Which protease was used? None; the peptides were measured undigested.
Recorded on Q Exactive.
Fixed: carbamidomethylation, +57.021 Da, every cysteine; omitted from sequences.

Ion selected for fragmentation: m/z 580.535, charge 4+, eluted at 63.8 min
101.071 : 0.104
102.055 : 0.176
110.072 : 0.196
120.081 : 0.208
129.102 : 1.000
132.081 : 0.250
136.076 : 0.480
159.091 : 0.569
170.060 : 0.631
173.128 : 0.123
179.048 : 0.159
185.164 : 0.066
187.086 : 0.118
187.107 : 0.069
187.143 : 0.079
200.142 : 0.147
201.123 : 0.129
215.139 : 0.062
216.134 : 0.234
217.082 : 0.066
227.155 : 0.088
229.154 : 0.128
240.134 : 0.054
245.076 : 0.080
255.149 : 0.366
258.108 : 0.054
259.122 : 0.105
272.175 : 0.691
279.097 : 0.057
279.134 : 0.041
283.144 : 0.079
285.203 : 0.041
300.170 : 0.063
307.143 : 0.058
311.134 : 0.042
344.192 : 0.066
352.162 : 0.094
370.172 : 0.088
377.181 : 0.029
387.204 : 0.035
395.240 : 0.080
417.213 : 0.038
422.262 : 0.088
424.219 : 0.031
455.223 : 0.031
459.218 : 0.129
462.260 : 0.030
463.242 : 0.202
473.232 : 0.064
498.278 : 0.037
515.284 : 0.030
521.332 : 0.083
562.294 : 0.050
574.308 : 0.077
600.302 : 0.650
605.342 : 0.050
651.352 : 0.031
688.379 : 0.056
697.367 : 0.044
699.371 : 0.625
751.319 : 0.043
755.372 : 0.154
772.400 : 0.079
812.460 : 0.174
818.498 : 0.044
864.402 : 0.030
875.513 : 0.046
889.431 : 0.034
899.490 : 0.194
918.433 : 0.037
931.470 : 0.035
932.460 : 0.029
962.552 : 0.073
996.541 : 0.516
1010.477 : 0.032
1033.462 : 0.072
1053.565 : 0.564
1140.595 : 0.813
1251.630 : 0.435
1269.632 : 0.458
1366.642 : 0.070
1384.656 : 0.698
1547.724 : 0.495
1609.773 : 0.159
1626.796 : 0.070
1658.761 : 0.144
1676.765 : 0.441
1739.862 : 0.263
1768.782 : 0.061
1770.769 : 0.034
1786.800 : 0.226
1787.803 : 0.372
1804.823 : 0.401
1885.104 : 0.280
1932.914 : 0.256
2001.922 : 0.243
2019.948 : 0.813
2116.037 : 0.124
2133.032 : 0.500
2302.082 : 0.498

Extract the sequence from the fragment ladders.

Since the precursor at m/z 580.535 has charge 4+, its neutral mass is 2318.111 Da.

y series, read from the C-terminus, starting from water plus a proton (19.018):
y1 179.048: +160.030 = C(+57.02)
y2 307.143: +128.095 = K
y3 463.242: +156.099 = R
y4 600.302: +137.060 = H
y5 699.371: +99.069 = V
y6 812.460: +113.089 = L/I
y7 899.490: +87.030 = S
y8 996.541: +97.051 = P
y9 1053.565: +57.024 = G
y10 1140.595: +87.030 = S
y11 1269.632: +129.037 = E
y12 1384.656: +115.024 = D
y13 1547.724: +163.068 = Y
y14 1676.765: +129.041 = E
y15 1804.823: +128.058 = Q
y16 1932.914: +128.091 = K
y17 2019.948: +87.034 = S
y18 2133.032: +113.084 = L/I
Step from the last y ion to MH+: 186.09 = W

b ladder (N-terminus first), start = proton (1.007):
b2 300.170: +299.163 = tentatively L/I + W, order unknown
b3 387.204: +87.034 = S
b ion 772.400: +385.196 = an open gap

Match = WISKQEYDESGPSIVHRKC, mass (calc.) = 2318.111 Da. The masses do not tell L from I, so that choice is not read from the ladders.

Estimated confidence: confident, 99%
Peak assignments: immonium Q (101.071) | immonium E (102.055) | immonium H (110.072) | immonium Y (136.076) | immonium W (159.091) | internal IS-CO (173.128) | y1+ (179.048) | internal IS (201.123) | internal SK (216.134) | internal ES (217.082) | internal DE (245.076) | internal QE (258.108) | a2+ (272.175) | internal YD (279.097) | internal RK (285.203) | b2+ (300.170) | y2+ (307.143) | internal SKQ (344.192) | b3+ (387.204) | internal HRK (422.262) | y3+ (463.242) | internal SKQE (473.232) | internal VHRK (521.332) | y4+ (600.302) | y5+ (699.371) | b6-NH3+ (755.372) | b6+ (772.400) | y6+ (812.460) | y7+ (899.490) | b7-NH3+ (918.433) | y8+ (996.541) | y17++ (1010.477) | b8-NH3+ (1033.462) | y9+ (1053.565) | y10+ (1140.595) | y11-H2O+ (1251.630) | y11+ (1269.632) | y12-H2O+ (1366.642) | y12+ (1384.656) | y13+ (1547.724) | y14-H2O+ (1658.761) | y14+ (1676.765) | y15-H2O+ (1786.800) | y15-NH3+ (1787.803) | y15+ (1804.823) | y16+ (1932.914) | y17-H2O+ (2001.922) | y17+ (2019.948) | y18+ (2133.032)